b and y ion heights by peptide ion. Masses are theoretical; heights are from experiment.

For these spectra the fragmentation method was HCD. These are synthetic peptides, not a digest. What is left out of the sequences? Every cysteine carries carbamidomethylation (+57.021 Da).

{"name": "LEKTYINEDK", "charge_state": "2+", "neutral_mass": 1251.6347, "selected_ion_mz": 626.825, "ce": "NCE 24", "masses": [147.113,243.134,262.140,371.229,391.182,472.277,505.225,505.761,553.772,570.283,618.309,635.340,748.424,781.373,862.467,882.420,991.509,1010.515,1106.536,1139.558], "heights": [91,246,193,102,31,121,139,999,15,260,429,56,62,266,13,560,49,298,65,37], "ann": ["y1","b2","y2","b3","y3","b4","y4","y8^2","b9^2","y9^2","y5","b5","b6","y6","b7","y7","b8","y8","b9","y9"]}

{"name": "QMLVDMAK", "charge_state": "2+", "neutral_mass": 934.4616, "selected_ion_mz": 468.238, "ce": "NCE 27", "masses": [147.113,218.150,260.106,282.147,338.689,349.190,373.190,404.209,464.217,563.286,676.370,789.363,807.410], "heights": [291,246,87,16,168,376,40,13,999,817,912,18,128], "ann": ["y1","y2","b2","y5^2","y6^2","y3","b3","y7^2","y4","y5","y6","b7","y7"]}

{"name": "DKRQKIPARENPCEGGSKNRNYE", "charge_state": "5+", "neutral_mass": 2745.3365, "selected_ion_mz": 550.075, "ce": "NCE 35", "masses": [148.060,200.619,244.129,257.161,264.648,311.124,328.696,385.238,408.239,412.206,425.167,433.764,446.253,455.723,470.874,478.604,484.233,512.744,528.289,531.947,574.962,577.265,581.268,593.969,603.936,611.854,612.976,627.615,641.987,656.384,657.281,659.966,668.876,695.311,697.661,705.807,762.828,769.468,823.406,827.350,861.939,910.438,918.960,940.919,967.459,989.445,1024.481,1153.523], "heights": [79,4,7,7,6,34,268,717,5,36,3,7,27,30,59,14,19,165,20,15,19,60,27,14,4,12,8,33,6,139,29,999,69,109,29,50,4,29,24,7,6,17,8,8,13,9,46,19], "ann": ["y1","b3^2","b2","b6^3","b4^2","y2","b5^2","b6^2","b10^3","y6^2","y3","b7^2","b11^3","y7^2","y12^3","b12^3","y8^2","y9^2","b4","b13^3","b14^3","y10^2","y4","b15^3","y15^3","b10^2","b16^3","y16^3","b17^3","b5","y11^2","y17^3","b11^2","y5","y18^3","y12^2","y13^2","b6","y6","y14^2","b14^2","y7","b16^2","y16^2","y8","y17^2","y9","y10"]}

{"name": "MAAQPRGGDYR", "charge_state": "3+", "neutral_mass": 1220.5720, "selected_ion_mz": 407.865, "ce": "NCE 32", "masses": [175.119,203.085,274.122,338.182,362.180,410.707,474.736,510.254,545.773,567.252,820.406], "heights": [111,55,10,999,2,55,23,190,320,27,3], "ann": ["y1","b2","b3","y2","y6^2","y7^2","y8^2","y9^2","y10^2","y5","y7"]}

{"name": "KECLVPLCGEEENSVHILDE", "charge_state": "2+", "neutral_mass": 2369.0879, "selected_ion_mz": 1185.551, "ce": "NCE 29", "masses": [258.145,418.175,531.260,626.314,630.328,812.415,823.363,840.465,870.891,926.458,941.427,997.969,1000.495,1054.511,1055.500,1112.025,1121.504,1370.607,1740.775], "heights": [49,66,135,222,999,34,25,62,69,32,414,264,40,149,23,160,37,32,39], "ann": ["b2","b3","b4","y5","b5","y7","b14^2","b7","y15^2","y8","b16^2","b17^2","b8","b18^2","y9","b19^2","y19^2","y12","y15"]}

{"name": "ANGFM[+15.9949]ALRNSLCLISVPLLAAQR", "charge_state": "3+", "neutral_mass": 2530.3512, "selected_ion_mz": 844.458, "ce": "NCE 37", "masses": [175.119,186.087,384.740,445.252,539.759,558.336,671.420,768.473,867.541,877.435,954.573,1067.657,1191.594], "heights": [95,62,39,71,51,130,70,999,98,35,362,110,75], "ann": ["y1","b2","y7^2","y4","b10^2","y5","y6","y7","y8","b8","y9","y10","b11"]}

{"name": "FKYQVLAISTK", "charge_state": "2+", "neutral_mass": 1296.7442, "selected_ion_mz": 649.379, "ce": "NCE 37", "masses": [147.113,248.160,276.171,335.193,439.234,448.277,519.314,575.845,632.398,731.466,859.525,1022.588], "heights": [973,511,838,999,401,504,712,254,633,445,461,677], "ann": ["y1","y2","b2","y3","b3","y4","y5","y10^2","y6","y7","y8","y9"]}

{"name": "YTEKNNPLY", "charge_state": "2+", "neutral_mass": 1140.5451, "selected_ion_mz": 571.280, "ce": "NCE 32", "masses": [182.081,265.118,295.165,375.674,392.218,394.161,424.201,439.224,522.256,620.304,636.299,748.399,750.342,847.394,877.441,960.479,978.489], "heights": [294,123,22,97,89,14,99,18,15,15,40,64,999,18,135,52,90], "ann": ["y1","b2","y2","b6^2","y3","b3","b7^2","y7^2","b4","y5","b5","y6","b6","b7","y7","b8","y8"]}

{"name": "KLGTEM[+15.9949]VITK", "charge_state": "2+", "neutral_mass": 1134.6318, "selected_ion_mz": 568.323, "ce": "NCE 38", "masses": [147.113,242.186,248.160,265.153,299.208,338.670,361.245,400.255,460.313,495.270,529.298,607.348,676.333,736.391,775.402,837.439,888.486,894.460,989.534,1007.544], "heights": [537,181,999,17,42,64,403,32,191,35,162,106,298,65,342,61,97,584,56,245], "ann": ["y1","b2","y2","b5^2","b3","b6^2","y3","b4","y4","b9^2","b5","y5","b6","y6","b7","y7","b8","y8","b9","y9"]}

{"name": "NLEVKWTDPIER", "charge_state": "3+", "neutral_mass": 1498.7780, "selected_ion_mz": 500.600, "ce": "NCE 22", "masses": [175.119,228.134,257.653,304.162,357.177,365.690,417.246,436.237,458.730,493.751,514.298,522.777,542.277,572.311,629.325,636.833,693.375,730.373,770.420,916.452,986.494], "heights": [21,274,254,27,58,5,33,13,14,49,335,134,6,319,85,999,101,51,12,82,34], "ann": ["y1","b2","y4^2","y2","b3","y6^2","y3","b7^2","y7^2","b8^2","y4","y8^2","b9^2","y9^2","y5","y10^2","y11^2","y6","b6","y7","b8"]}

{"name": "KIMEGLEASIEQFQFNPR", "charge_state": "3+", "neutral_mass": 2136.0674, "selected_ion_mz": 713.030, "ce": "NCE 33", "masses": [175.119,242.186,272.172,331.174,373.227,386.215,401.212,404.709,436.731,480.247,502.269,533.283,559.291,661.342,665.340,672.375,738.874,801.417,808.410,872.455,936.469,959.487,1065.511,1072.571,1178.595,1201.613,1265.627,1329.672,1336.664], "heights": [216,45,696,19,50,409,48,34,29,74,80,797,75,805,28,260,20,270,999,267,682,479,575,177,63,140,40,75,24], "ann": ["y1","b2","y2","y5^2","b3","y3","b7^2","y6^2","b8^2","b9^2","b4","y4","b5","y5","b12^2","b6","b13^2","b7","y6","b8","y7","b9","y8","b10","y9","b11","y10","b12","y11"]}